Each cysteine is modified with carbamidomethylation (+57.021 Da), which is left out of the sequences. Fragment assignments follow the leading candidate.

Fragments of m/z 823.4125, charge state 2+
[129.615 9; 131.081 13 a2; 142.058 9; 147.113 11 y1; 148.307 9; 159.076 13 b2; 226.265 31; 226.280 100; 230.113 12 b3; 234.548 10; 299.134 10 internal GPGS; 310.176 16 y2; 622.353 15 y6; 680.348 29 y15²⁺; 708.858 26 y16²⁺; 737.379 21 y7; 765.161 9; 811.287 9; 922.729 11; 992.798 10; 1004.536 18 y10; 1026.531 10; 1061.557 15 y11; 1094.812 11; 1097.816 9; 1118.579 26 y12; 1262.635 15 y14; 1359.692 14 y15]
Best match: SAAGPGSGGPGLDGAALYK
Estimated confidence: secure
Calculated monoisotopic mass: 1644.8107 Da
Precursor error: -0.2 ppm
Matched intensity: 52%
Bond coverage: 11 of 18
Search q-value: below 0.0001
Source protein: Uncharacterized protein (CHLRE_07g313450v5, A0A2K3DII2)
Species: Chlamydomonas reinhardtii
Observed mass: 1644.810 Da

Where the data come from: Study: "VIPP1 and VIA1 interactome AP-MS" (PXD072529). The study covers Synechocystis sp. PCC 6803 and Chlamydomonas reinhardtii. Conditions of this sample: extract: co-immunoprecipitation eluate, in-gel trypsin digest. Peptides were generated by digestion with trypsin. Precursor fragmentation: HCD.